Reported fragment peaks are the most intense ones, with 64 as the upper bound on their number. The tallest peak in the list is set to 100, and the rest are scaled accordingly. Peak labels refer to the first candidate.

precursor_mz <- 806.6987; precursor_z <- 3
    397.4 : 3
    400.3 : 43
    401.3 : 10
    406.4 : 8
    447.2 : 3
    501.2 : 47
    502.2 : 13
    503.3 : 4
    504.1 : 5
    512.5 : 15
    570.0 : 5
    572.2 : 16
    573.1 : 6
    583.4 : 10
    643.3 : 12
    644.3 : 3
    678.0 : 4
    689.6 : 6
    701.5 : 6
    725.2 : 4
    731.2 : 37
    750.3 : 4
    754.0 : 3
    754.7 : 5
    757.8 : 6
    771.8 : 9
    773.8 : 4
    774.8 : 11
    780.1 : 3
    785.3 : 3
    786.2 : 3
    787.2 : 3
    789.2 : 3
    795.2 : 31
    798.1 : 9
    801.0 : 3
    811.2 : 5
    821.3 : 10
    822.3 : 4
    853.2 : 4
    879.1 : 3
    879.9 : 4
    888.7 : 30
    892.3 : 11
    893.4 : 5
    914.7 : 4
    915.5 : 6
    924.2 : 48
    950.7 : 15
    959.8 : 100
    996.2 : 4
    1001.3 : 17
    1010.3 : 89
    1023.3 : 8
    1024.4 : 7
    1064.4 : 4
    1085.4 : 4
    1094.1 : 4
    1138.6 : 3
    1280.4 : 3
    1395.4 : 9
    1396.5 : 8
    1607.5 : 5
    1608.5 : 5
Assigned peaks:
b17²⁺: 959.8
b18²⁺: 1010.3
b16²⁺: 924.2
y5: 501.2
y4: 400.3
b13-H2O²⁺: 795.2
b15²⁺: 888.7
b18-H2O²⁺ or b18-NH3²⁺: 1001.3
y6: 572.2
y11²⁺: 512.5
b17-H2O²⁺ or b17-NH3²⁺: 950.7
y5 13C: 502.2
y7: 643.3
b6: 892.3
y4 13C: 401.3
b5: 821.3
b9²⁺: 583.4
b11: 1395.4
y9²⁺: 406.4
y11: 1023.3
b11 13C: 1396.5
y6 13C: 573.1
y9: 811.2
b6 13C: 893.4
b13 13C: 1608.5
b13: 1607.5
b4: 750.3
b5 13C: 822.3
b8: 1064.4
y14²⁺: 678.0
b20²⁺: 1094.1
y12: 1138.6
y7 13C: 644.3
b10: 1280.4
Best hit: (+229.16)-SC(+57.02)C(+57.02)LAAGDTDDPDPAAATPAGR 99%
Modifications: a TMT 6/10/11-plex tag on the N-terminus, carbamidomethylation on C2 and carbamidomethylation on C3
Molecular formula: C94[13C]4H157N28[15N]O38S2
Error: -2.0 ppm
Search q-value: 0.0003
From protein: TBC1 domain family member 12 (Tbc1d12, Q6A039)
Position in protein: 155-176
Taxon: Mus musculus
Neutral mass: 2417.074 Da
Residues whose order the peaks leave open: S1-L4, G7-D8, P12-D13, P14-A15, P19-A20, G21-R22

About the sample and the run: Organism of origin: Mus musculus. The peptides come from proteins digested with trypsin. The peptide ions were fragmented by CID. Fragment tolerance: 0.5 m/z.